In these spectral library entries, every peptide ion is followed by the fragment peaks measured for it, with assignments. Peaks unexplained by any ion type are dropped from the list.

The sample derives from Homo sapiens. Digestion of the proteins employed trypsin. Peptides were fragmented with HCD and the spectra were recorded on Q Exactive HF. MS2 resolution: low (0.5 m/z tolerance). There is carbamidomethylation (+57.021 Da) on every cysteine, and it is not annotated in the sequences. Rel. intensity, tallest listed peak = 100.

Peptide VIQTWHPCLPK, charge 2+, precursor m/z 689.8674
129.1  45.0 y1-H2O
147.1  37.8 y1
159.1  24.6 imm(W)
185.1  79.0 a2
213.2  27.1 b2
226.2  29.7 y2-H2O
244.1  65.4 y2
614.3  100.0 y5
751.5  28.4 y6
1038.5  24.0 y8
Conf.: 0.99

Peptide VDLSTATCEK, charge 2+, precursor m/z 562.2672
129.1  7.1 y1-H2O
147.2  10.3 y1
187.1  37.7 a2
215.2  53.5 b2
258.1  9.1 y2-H2O
276.2  12.1 y2
300.1  6.4 a3
328.1  9.2 b3
436.2  45.4 y3
537.3  50.2 y4
590.3  7.4 y5-H2O
608.2  41.2 y5
691.3  10.9 y6-H2O
709.3  58.2 y6
778.4  12.0 y7-H2O
796.3  100.0 y7
797.3  9.1 y7 M+1
891.5  6.6 y8-H2O
909.5  41.1 y8
1006.4  6.0 y9-H2O
1024.5  34.4 y9
Conf.: 0.99

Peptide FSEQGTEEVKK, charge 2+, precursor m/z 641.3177
129.1  86.2 y1-H2O
147.1  35.3 y1
207.2  67.1 a2
217.0  67.4 b2-H2O
235.1  48.2 b2
257.2  23.9 y2-H2O
258.3  24.9 y2-NH3
275.3  45.2 y2
346.1  26.9 b3-H2O
374.3  31.8 y3
503.2  24.8 y4
772.4  15.2 y7-H2O
790.4  100.0 y7
791.4  18.5 y7 M+1
901.5  49.2 y8-NH3
918.5  17.6 y8
1047.5  23.6 y9
1134.5  29.5 y10
Conf.: 0.99

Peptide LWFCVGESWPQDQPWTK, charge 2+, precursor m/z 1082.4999
129.2  22.4 y1-H2O
159.1  40.6 imm(W)
230.2  16.8 y2-H2O
248.2  23.5 y2
272.2  45.9 a2
300.1  91.7 b2
434.2  27.4 y3
447.2  15.4 b3
513.3  26.8 y4-H2O
531.2  100.0 y4
532.2  15.8 y4 M+1
641.3  28.7 y5-H2O
642.3  38.5 y5-NH3
659.4  14.7 y5
774.4  17.4 y6
999.5  83.9 y8
1000.5  13.5 y8 M+1
Conf.: 0.99